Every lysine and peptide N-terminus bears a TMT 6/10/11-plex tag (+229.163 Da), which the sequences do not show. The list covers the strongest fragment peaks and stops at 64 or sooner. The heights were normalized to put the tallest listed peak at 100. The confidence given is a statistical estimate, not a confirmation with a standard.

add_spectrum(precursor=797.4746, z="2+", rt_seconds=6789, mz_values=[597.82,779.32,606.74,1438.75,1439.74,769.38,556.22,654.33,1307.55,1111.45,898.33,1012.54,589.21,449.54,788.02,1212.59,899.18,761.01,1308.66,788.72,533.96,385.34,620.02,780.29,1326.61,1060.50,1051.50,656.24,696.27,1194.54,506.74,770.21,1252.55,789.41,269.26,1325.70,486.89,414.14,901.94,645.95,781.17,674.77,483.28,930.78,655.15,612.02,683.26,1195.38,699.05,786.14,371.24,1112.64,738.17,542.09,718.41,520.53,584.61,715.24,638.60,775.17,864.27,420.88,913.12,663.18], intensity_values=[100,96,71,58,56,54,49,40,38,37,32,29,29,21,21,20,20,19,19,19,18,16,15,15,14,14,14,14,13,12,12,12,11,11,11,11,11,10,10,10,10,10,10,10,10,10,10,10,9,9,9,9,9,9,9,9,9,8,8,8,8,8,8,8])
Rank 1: IAELLENVTLIH (0.99)
Chemical formula: C70[13C]4H125N16[15N]O21
Theoretical neutral mass: 1592.9340 Da
Matched intensity: 32%
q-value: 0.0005
Measured neutral mass: 1592.935 Da
Cleavage: one end was not made by the enzyme
Explained peaks: y4 at 483.28 | y6 at 696.27 | y9 at 1051.50 | b2 at 414.14 | b4 at 656.24 | b5 at 769.38 | b6 at 898.33 | b7 at 1012.54 | b8 at 1111.45 | b9 at 1212.59 | b10 at 1325.70 | b11 at 1438.75 | b9-18 at 1194.54 | b5 iso1 at 770.21 | b6 iso1 at 899.18 | b8 iso1 at 1112.64 | b9-18 iso1 at 1195.38 | b11 iso1 at 1439.74

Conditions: Species sampled: Homo sapiens. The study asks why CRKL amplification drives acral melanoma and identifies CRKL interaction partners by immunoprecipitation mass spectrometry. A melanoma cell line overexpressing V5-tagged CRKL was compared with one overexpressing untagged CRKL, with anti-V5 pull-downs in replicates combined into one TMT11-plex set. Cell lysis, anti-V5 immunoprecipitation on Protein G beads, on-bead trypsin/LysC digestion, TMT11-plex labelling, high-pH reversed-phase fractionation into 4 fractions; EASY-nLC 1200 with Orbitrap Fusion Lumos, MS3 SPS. Recorded for this sample: strain: WM3918; material: melanoma cells; genotype: CRKL overexpression; extract: anti-V5 immunoprecipitation; multiplexed groups: V5-tagged CRKL bait (6 replicates) and untagged CRKL control (5 replicates). Cleavage enzyme: trypsin. MS/MS on Orbitrap Fusion Lumos, fragmentation by CID. MS2 resolution: low (0.5 m/z tolerance).